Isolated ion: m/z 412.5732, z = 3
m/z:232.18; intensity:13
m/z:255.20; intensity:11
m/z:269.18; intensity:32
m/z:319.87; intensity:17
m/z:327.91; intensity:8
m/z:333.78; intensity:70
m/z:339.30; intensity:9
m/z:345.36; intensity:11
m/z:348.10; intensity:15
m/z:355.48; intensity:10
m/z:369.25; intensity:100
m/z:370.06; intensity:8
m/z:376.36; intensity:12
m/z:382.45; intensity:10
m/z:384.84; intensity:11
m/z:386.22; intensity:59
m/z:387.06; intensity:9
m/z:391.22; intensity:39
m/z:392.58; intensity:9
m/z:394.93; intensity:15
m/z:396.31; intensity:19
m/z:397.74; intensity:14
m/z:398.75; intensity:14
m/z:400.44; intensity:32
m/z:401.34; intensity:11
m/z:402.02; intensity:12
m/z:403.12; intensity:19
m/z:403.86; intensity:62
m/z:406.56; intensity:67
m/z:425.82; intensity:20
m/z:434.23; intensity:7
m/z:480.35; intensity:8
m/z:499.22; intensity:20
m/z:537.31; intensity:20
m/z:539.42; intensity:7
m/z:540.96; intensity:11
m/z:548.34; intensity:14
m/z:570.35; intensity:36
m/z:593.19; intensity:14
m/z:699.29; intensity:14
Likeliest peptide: [TMT6plex]-VAHEALPNR 0.99
Chemical formula: C51[13C]4H91N16[15N]O15 | Monoisotopic mass: 1234.6985 Da | Precursor error: -0.6 ppm | Matched intensity: 50% | Cleavages seen: 4 of 8 | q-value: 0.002 | Neutral mass: 1234.698 Da
Explained peaks: b3++ at 269.18 | b4++ at 333.78 | b5++ at 369.25 | y3 at 386.22 | y3 13C at 387.06 | precursor-H2O+++ at 406.56 | b6++ at 425.82 | y4 at 499.22 | b3 at 537.31 | y5 at 570.35 | y6 at 699.29

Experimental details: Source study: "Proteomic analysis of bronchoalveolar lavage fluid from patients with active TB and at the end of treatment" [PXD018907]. The sample was obtained from Homo sapiens. The sample: material: bronchoalveolar lavage fluid supernatant; mixed groups: active TB pretreatment and end of treatment in one TMT set; extract: albumin and IgG depleted, C18 StageTip fractionated peptides; fraction: fraction 2. Proteins were digested with trypsin. Fragmentation was carried out by CID, with Orbitrap Fusion Lumos as the instrument. The fragment scans are low resolution (about ±0.5 m/z).